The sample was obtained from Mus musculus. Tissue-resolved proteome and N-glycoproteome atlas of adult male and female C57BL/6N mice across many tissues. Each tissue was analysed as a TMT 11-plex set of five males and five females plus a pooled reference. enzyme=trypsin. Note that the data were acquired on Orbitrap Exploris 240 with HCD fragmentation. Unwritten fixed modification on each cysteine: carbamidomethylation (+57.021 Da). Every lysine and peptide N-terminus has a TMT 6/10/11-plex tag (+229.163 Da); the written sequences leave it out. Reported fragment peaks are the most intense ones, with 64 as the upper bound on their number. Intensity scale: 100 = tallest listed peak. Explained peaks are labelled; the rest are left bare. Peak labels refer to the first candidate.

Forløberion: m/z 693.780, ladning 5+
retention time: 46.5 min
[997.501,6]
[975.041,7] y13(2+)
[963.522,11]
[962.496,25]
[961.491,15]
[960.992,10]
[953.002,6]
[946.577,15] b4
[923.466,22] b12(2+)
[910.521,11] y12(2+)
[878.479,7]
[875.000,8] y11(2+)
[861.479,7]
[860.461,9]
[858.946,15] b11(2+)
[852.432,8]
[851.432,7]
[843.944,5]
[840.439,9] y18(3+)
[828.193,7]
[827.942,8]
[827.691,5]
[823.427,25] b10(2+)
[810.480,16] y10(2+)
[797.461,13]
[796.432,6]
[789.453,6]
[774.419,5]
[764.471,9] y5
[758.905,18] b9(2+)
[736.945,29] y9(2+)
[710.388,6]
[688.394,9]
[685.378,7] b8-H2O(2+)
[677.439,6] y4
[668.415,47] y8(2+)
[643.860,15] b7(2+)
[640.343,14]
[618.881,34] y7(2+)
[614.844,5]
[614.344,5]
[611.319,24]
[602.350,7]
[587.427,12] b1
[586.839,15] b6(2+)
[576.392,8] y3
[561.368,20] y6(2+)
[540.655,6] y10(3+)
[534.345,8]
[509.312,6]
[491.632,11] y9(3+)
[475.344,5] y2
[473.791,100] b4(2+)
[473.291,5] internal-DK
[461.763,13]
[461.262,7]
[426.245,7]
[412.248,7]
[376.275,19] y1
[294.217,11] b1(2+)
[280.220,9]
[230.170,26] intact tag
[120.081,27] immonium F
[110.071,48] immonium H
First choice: KPFDPENTEEAEFHVDKSTTVK (confidence 99%)
Elemental formula: C144[13C]16H250N32[15N]4O48
Matched intensity: 67%
Bonds covered: 17 of 21
Protein: Alpha-1-antitrypsin 1-2 (Serpina1b, P22599)
Residues: 214-235
Observed mass: 3463.864 Da
Residues whose order the peaks leave open: P2-D4, P5-E6, T8-E9